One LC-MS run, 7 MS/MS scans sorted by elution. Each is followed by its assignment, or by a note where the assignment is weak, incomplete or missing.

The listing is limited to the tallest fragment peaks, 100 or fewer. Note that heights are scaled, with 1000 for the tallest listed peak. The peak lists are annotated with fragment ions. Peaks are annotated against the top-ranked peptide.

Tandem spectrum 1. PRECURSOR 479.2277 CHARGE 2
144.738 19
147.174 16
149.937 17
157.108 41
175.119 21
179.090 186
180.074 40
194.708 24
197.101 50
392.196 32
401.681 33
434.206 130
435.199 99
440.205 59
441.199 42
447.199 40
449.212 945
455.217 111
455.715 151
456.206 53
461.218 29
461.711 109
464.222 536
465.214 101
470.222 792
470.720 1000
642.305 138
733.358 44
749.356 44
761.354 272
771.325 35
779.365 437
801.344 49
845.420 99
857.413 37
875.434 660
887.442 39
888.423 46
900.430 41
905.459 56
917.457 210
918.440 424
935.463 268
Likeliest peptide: not identified
Observed mass: 956.441 Da

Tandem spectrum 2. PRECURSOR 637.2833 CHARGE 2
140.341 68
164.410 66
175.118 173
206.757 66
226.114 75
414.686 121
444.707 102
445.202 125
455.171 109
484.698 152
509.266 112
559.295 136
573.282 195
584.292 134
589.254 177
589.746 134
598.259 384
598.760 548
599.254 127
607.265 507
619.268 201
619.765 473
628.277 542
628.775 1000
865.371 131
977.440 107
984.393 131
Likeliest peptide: not identified
Observed mass: 1272.552 Da

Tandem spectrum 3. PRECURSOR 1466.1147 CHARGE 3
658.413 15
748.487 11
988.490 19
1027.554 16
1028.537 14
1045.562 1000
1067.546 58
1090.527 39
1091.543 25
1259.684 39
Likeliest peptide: no peptide assigned
Observed mass: 4395.322 Da

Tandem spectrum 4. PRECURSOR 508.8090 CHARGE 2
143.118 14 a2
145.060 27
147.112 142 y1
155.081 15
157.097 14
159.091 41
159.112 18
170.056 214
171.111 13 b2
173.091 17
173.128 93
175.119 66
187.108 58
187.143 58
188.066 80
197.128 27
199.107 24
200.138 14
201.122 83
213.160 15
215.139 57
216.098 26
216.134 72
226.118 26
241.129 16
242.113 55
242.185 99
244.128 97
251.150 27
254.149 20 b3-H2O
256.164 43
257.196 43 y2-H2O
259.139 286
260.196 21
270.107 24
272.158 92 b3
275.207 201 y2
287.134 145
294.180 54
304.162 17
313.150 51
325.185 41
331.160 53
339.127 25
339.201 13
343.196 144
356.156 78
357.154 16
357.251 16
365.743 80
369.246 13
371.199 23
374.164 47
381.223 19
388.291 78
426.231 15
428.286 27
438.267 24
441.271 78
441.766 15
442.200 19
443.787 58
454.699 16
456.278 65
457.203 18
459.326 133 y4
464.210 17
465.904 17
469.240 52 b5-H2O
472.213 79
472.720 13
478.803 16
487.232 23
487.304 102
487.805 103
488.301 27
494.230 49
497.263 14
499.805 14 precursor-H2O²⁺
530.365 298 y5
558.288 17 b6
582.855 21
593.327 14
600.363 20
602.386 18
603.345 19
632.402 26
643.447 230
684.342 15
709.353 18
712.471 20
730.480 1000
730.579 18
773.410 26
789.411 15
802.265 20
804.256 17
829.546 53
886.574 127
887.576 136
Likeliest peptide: GLTSQALAKK [medium]
Observed mass: 1015.603 Da

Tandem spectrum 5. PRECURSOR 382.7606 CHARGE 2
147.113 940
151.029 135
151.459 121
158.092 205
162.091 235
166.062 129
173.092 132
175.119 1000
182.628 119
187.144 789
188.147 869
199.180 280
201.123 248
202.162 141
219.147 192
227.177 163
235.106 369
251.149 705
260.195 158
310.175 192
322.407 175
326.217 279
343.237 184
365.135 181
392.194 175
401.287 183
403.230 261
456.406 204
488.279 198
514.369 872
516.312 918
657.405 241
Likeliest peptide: unidentified
Observed mass: 763.507 Da

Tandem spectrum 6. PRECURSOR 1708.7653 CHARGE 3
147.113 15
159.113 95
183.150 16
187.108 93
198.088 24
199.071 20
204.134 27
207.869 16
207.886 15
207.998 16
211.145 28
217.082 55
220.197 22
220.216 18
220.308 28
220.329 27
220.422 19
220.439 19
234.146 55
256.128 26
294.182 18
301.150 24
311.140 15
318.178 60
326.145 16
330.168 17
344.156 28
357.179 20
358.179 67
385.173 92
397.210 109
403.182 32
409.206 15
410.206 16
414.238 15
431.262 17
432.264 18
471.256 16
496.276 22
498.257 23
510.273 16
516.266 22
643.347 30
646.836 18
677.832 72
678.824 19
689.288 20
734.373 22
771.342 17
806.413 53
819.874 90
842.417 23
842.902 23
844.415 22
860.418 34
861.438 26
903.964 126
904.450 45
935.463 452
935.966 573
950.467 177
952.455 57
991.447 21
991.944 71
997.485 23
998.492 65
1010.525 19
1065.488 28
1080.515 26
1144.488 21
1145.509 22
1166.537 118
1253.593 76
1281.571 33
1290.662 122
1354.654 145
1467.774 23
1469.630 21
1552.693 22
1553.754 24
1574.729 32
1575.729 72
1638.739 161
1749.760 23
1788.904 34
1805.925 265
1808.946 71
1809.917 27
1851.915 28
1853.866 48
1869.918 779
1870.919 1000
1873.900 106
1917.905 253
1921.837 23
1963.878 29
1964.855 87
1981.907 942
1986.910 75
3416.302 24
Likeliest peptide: unassigned
Observed mass: 5123.274 Da

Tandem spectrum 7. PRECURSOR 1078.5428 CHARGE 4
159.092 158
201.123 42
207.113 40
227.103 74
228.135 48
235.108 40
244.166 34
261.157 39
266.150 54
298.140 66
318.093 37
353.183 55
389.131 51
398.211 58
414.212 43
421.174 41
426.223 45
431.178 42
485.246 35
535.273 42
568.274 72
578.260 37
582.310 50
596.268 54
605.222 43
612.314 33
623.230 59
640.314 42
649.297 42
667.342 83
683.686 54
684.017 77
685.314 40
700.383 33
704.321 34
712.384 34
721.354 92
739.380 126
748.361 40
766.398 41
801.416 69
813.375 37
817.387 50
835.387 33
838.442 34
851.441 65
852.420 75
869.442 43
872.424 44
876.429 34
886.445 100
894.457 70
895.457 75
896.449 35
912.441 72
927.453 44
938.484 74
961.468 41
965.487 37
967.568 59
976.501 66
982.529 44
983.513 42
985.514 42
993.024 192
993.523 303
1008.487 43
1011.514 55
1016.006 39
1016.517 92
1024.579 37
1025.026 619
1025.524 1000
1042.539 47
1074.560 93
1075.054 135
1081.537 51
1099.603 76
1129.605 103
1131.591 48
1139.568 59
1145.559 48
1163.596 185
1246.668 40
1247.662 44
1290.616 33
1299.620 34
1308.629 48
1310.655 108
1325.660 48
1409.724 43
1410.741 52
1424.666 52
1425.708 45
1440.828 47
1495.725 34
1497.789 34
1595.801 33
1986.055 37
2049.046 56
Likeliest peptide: none found
Observed mass: 4310.142 Da

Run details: Taxonomy: Rattus norvegicus. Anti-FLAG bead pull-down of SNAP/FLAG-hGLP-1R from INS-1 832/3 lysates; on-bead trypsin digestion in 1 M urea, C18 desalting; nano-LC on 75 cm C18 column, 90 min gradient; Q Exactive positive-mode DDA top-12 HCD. Sample details: material: beta cell line (insulinoma cells); extract: anti-FLAG co-immunoprecipitate, on-bead tryptic digest. The proteins underwent trypsin digestion. Instrument and fragmentation method: Q Exactive, HCD.